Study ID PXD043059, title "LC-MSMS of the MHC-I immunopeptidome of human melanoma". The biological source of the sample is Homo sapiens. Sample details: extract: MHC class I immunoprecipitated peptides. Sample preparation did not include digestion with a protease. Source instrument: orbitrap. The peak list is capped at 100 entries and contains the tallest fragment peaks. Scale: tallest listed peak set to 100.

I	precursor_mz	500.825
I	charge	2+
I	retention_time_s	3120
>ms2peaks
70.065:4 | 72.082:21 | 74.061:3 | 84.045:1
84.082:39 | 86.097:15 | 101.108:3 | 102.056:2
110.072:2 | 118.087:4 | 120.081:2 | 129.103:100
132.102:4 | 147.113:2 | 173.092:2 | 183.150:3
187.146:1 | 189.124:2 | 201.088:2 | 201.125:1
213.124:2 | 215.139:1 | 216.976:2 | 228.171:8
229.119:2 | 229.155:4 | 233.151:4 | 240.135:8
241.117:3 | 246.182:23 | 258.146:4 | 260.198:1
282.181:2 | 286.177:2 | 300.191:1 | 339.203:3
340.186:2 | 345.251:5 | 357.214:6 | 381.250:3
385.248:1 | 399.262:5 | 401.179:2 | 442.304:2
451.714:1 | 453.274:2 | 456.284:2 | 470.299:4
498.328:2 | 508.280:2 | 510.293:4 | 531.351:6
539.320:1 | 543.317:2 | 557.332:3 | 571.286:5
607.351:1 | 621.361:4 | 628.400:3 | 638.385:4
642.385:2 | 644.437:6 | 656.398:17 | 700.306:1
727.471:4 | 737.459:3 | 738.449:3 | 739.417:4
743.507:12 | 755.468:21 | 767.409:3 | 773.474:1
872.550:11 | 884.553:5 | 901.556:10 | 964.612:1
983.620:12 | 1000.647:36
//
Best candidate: KEVISVVKV 0.99
Mods: none
Calculated mass: 999.6328 Da
Matched intensity: 58%
Bonds covered: 8 of 8
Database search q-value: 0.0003
Observed mass: 999.635 Da
Marked peaks:
mz,ion
72.082,imm. V
84.045,imm. E-H2O
84.082,imm. K-NH3
86.097,imm. L/I
101.108,a1
102.056,imm. E
118.087,y1
228.171,y2-H2O
229.155,y2-NH3
240.135,b2-H2O
241.117,b2-NH3
246.182,y2
258.146,b2
282.181,int. VIS-H2O
286.177,int. SVV
300.191,int. VIS
339.203,b3-H2O
340.186,b3-NH3
345.251,y3
357.214,b3
399.262,int. VISV
442.304,a4
453.274,b4-NH3
470.299,b4
531.351,y5
539.320,b5-H2O
557.332,b5
638.385,b6-H2O
644.437,y6
656.398,b6
727.471,a7
737.459,b7-H2O
738.449,b7-NH3
743.507,y7
755.468,b7
872.550,y8
1000.647,parent